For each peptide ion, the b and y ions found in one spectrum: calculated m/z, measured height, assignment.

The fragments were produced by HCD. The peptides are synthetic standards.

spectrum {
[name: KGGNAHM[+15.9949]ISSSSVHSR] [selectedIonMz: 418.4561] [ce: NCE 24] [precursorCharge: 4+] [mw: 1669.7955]
| m/z | RelativeIntensity [%] | ion |
| :-: | :-: | :-: |
| 175.119 | 3 | y1 |
| 200.109 | 41 | y3^2+ |
| 249.643 | 7 | y4^2+ |
| 262.151 | 31 | y2 |
| 283.146 | 24 | b6^2+ |
| 293.159 | 7 | y5^2+ |
| 336.675 | 7 | y6^2+ |
| 356.663 | 28 | b7^2+ |
| 369.513 | 7 | y10^3+ |
| 380.191 | 10 | y7^2+ |
| 399.210 | 100 | y3 |
| 413.205 | 10 | b8^2+ |
| 415.200 | 14 | y11^3+ |
| 423.707 | 38 | y8^2+ |
| 428.225 | 10 | b5 |
| 438.879 | 3 | y12^3+ |
| 456.721 | 7 | b9^2+ |
| 480.249 | 24 | y9^2+ |
| 495.900 | 7 | y14^3+ |
| 498.278 | 17 | y4 |
| 500.237 | 10 | b10^2+ |
| 514.907 | 86 | y15^3+ |
| 543.753 | 7 | b11^2+ |
| 553.767 | 24 | y10^2+ |
| 565.284 | 14 | b6 |
| 585.310 | 17 | y5 |
| 587.269 | 14 | b12^2+ |
| 622.296 | 7 | y11^2+ |
| 672.342 | 10 | y6 |
| 759.374 | 14 | y7 |
| 846.406 | 21 | y8 |
}

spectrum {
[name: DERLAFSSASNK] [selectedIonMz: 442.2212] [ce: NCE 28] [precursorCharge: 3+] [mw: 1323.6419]
| m/z | RelativeIntensity [%] | ion |
| :-: | :-: | :-: |
| 131.081 | 3 | y2^2+ |
| 147.113 | 7 | y1 |
| 201.093 | 1 | b3^2+ |
| 245.077 | 1 | b2 |
| 253.632 | 3 | y5^2+ |
| 257.635 | 2 | b4^2+ |
| 261.156 | 9 | y2 |
| 293.153 | 5 | b5^2+ |
| 297.148 | 4 | y6^2+ |
| 348.188 | 25 | y3 |
| 366.687 | 2 | b6^2+ |
| 370.682 | 3 | y7^2+ |
| 401.178 | 10 | b3 |
| 410.203 | 3 | b7^2+ |
| 419.225 | 36 | y4 |
| 506.257 | 53 | y5 |
| 514.262 | 19 | b4 |
| 540.793 | 6 | y10^2+ |
| 585.299 | 100 | b5 |
| 593.289 | 62 | y6 |
| 605.315 | 2 | y11^2+ |
| 732.367 | 37 | b6 |
| 740.357 | 11 | y7 |
| 819.400 | 6 | b7 |
| 906.432 | 2 | b8 |
}

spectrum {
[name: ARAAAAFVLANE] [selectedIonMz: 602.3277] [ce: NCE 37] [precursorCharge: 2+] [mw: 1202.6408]
| m/z | RelativeIntensity [%] | ion |
| :-: | :-: | :-: |
| 148.060 | 7 | y1 |
| 228.146 | 1 | b2 |
| 262.103 | 20 | y2 |
| 330.185 | 6 | b7^2+ |
| 333.140 | 3 | y3 |
| 370.220 | 1 | b4 |
| 379.719 | 5 | b8^2+ |
| 441.257 | 3 | b5 |
| 512.294 | 18 | b6 |
| 659.362 | 83 | b7 |
| 758.431 | 100 | b8 |
| 871.515 | 27 | b9 |
| 942.552 | 14 | b10 |
| 1056.595 | 2 | b11 |
}

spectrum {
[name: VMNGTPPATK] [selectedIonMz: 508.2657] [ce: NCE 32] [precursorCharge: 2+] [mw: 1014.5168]
| m/z | RelativeIntensity [%] | ion |
| :-: | :-: | :-: |
| 147.113 | 2 | y1 |
| 231.116 | 20 | b2 |
| 248.160 | 3 | y2 |
| 257.155 | 1 | y5^2+ |
| 319.198 | 1 | y3 |
| 345.159 | 3 | b3 |
| 416.250 | 8 | y4 |
| 458.731 | 1 | y9^2+ |
| 513.303 | 100 | y5 |
| 614.351 | 8 | y6 |
| 671.372 | 21 | y7 |
| 785.415 | 66 | y8 |
| 916.456 | 8 | y9 |
}

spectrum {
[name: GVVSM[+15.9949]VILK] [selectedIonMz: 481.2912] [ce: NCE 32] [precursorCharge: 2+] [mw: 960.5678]
| m/z | RelativeIntensity [%] | ion |
| :-: | :-: | :-: |
| 147.113 | 15 | y1 |
| 157.097 | 48 | b2 |
| 256.166 | 6 | b3 |
| 260.197 | 18 | y2 |
| 343.198 | 1 | b4 |
| 353.712 | 4 | y6^2+ |
| 373.281 | 14 | y3 |
| 403.246 | 9 | y7^2+ |
| 472.349 | 11 | y4 |
| 589.301 | 1 | b6 |
| 619.385 | 19 | y5 |
| 706.417 | 100 | y6 |
| 805.485 | 68 | y7 |
}

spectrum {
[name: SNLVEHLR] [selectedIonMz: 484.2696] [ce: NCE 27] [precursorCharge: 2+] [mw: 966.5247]
| m/z | RelativeIntensity [%] | ion |
| :-: | :-: | :-: |
| 175.119 | 12 | y1 |
| 202.082 | 92 | b2 |
| 277.656 | 2 | y4^2+ |
| 288.203 | 10 | y2 |
| 315.166 | 46 | b3 |
| 327.190 | 6 | y5^2+ |
| 383.732 | 38 | y6^2+ |
| 397.214 | 3 | b7^2+ |
| 414.235 | 6 | b4 |
| 425.262 | 26 | y3 |
| 440.754 | 15 | y7^2+ |
| 543.277 | 1 | b5 |
| 554.305 | 100 | y4 |
| 653.373 | 100 | y5 |
| 680.336 | 4 | b6 |
| 766.457 | 54 | y6 |
| 793.420 | 3 | b7 |
}

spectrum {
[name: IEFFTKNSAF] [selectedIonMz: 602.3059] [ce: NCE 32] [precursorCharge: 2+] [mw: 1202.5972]
| m/z | RelativeIntensity [%] | ion |
| :-: | :-: | :-: |
| 166.086 | 57 | y1 |
| 237.123 | 7 | y2 |
| 243.134 | 100 | b2 |
| 383.710 | 4 | b6^2+ |
| 390.202 | 14 | b3 |
| 438.198 | 3 | y4 |
| 440.732 | 3 | b7^2+ |
| 484.248 | 7 | b8^2+ |
| 537.271 | 3 | b4 |
| 566.293 | 18 | y5 |
| 638.318 | 14 | b5 |
| 667.341 | 35 | y6 |
| 766.413 | 4 | b6 |
| 814.409 | 25 | y7 |
| 880.456 | 4 | b7 |
| 961.478 | 31 | y8 |
| 967.488 | 5 | b8 |
| 1090.520 | 7 | y9 |
}

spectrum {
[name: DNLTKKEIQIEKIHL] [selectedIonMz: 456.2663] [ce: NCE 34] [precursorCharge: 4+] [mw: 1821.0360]
| m/z | RelativeIntensity [%] | ion |
| :-: | :-: | :-: |
| 132.102 | 48 | y1 |
| 230.077 | 66 | b2 |
| 255.674 | 5 | y4^2+ |
| 269.161 | 100 | y2 |
| 320.195 | 4 | y5^2+ |
| 343.161 | 6 | b3 |
| 376.737 | 8 | y6^2+ |
| 382.245 | 24 | y3 |
| 415.224 | 3 | b7^2+ |
| 440.766 | 15 | y7^2+ |
| 460.285 | 7 | y11^3+ |
| 471.766 | 5 | b8^2+ |
| 493.968 | 35 | y12^3+ |
| 497.308 | 18 | y8^2+ |
| 510.340 | 37 | y4 |
| 531.663 | 35 | y13^3+ |
| 561.830 | 14 | y9^2+ |
| 569.677 | 7 | y14^3+ |
| 625.877 | 35 | y10^2+ |
| 639.382 | 54 | y5 |
| 689.924 | 16 | y11^2+ |
| 740.448 | 23 | y12^2+ |
| 752.466 | 34 | y6 |
| 880.525 | 11 | y7 |
| 993.609 | 3 | y8 |
| 1122.652 | 3 | y9 |
}

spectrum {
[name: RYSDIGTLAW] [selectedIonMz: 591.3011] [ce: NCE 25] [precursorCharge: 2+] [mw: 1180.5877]
| m/z | RelativeIntensity [%] | ion |
| :-: | :-: | :-: |
| 205.097 | 65 | y1 |
| 276.134 | 38 | y2 |
| 389.218 | 3 | y3 |
| 397.196 | 8 | b7^2+ |
| 453.738 | 12 | b8^2+ |
| 489.256 | 7 | b9^2+ |
| 522.231 | 4 | b4 |
| 635.315 | 6 | b5 |
| 692.336 | 4 | b6 |
| 793.384 | 35 | b7 |
| 862.430 | 3 | y8 |
| 906.468 | 55 | b8 |
| 977.505 | 100 | b9 |
}

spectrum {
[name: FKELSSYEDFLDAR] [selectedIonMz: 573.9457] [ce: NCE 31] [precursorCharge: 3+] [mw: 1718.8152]
| m/z | RelativeIntensity [%] | ion |
| :-: | :-: | :-: |
| 175.119 | 15 | y1 |
| 237.637 | 4 | y4^2+ |
| 246.156 | 99 | y2 |
| 276.171 | 13 | b2 |
| 311.171 | 9 | y5^2+ |
| 361.183 | 87 | y3 |
| 368.685 | 1 | y6^2+ |
| 405.213 | 15 | b3 |
| 428.216 | 1 | b7^2+ |
| 474.267 | 87 | y4 |
| 492.737 | 3 | b8^2+ |
| 514.738 | 2 | y8^2+ |
| 518.297 | 14 | b4 |
| 550.251 | 8 | b9^2+ |
| 601.770 | 2 | y10^2+ |
| 605.329 | 8 | b5 |
| 621.336 | 63 | y5 |
| 692.361 | 24 | b6 |
| 736.362 | 100 | y6 |
| 786.881 | 2 | y13^2+ |
| 855.425 | 18 | b7 |
| 865.405 | 42 | y7 |
| 984.467 | 5 | b8 |
| 1028.468 | 3 | y8 |
| 1099.494 | 19 | b9 |
| 1246.563 | 4 | b10 |
}

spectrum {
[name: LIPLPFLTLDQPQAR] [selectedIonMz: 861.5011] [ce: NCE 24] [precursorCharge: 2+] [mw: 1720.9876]
| m/z | RelativeIntensity [%] | ion |
| :-: | :-: | :-: |
| 227.175 | 7 | b2 |
| 324.228 | 9 | b3 |
| 437.312 | 4 | b4 |
| 471.267 | 7 | y4 |
| 599.326 | 6 | y5 |
| 643.349 | 71 | y11^2+ |
| 681.433 | 1 | b6 |
| 699.891 | 3 | y12^2+ |
| 714.353 | 8 | y6 |
| 748.417 | 100 | y13^2+ |
| 794.517 | 1 | b7 |
| 804.959 | 3 | y14^2+ |
| 827.437 | 5 | y7 |
| 928.485 | 12 | y8 |
| 1041.569 | 5 | y9 |
| 1188.637 | 3 | y10 |
| 1285.690 | 40 | y11 |
| 1398.774 | 2 | y12 |
| 1495.827 | 12 | y13 |
}

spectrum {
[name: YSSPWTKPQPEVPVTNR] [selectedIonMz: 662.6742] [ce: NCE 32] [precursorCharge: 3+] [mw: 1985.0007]
| m/z | RelativeIntensity [%] | ion |
| :-: | :-: | :-: |
| 175.119 | 3 | y1 |
| 251.103 | 10 | b2 |
| 293.669 | 27 | y5^2+ |
| 338.135 | 1 | b3 |
| 343.203 | 2 | y6^2+ |
| 390.210 | 9 | y3 |
| 456.251 | 6 | y8^2+ |
| 474.235 | 1 | b8^2+ |
| 489.278 | 6 | y4 |
| 568.807 | 8 | y10^2+ |
| 586.331 | 100 | y5 |
| 632.854 | 11 | y11^2+ |
| 683.378 | 11 | y12^2+ |
| 685.399 | 17 | y6 |
| 776.418 | 14 | y13^2+ |
| 814.442 | 5 | y7 |
| 824.944 | 24 | y14^2+ |
| 850.409 | 1 | b7 |
| 868.460 | 9 | y15^2+ |
| 911.495 | 32 | y8 |
| 911.976 | 6 | y16^2+ |
| 1039.553 | 2 | y9 |
| 1075.521 | 2 | b9 |
| 1136.606 | 53 | y10 |
| 1264.701 | 2 | y11 |
| 1365.749 | 3 | y12 |
}

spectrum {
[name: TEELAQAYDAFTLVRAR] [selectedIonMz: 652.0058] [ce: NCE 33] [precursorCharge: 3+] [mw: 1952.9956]
| m/z | RelativeIntensity [%] | ion |
| :-: | :-: | :-: |
| 175.119 | 10 | y1 |
| 231.098 | 65 | b2 |
| 246.156 | 3 | y2 |
| 360.140 | 35 | b3 |
| 402.257 | 1 | y3 |
| 431.767 | 2 | y7^2+ |
| 467.285 | 46 | y8^2+ |
| 473.224 | 5 | b4 |
| 524.799 | 6 | y9^2+ |
| 544.261 | 3 | b5 |
| 606.330 | 18 | y10^2+ |
| 641.849 | 44 | y11^2+ |
| 705.878 | 45 | y12^2+ |
| 715.457 | 3 | y6 |
| 741.397 | 100 | y13^2+ |
| 797.939 | 50 | y14^2+ |
| 862.460 | 68 | y15^2+ |
| 926.981 | 5 | y16^2+ |
| 933.563 | 8 | y8 |
| 1048.590 | 3 | y9 |
| 1282.690 | 2 | y11 |
}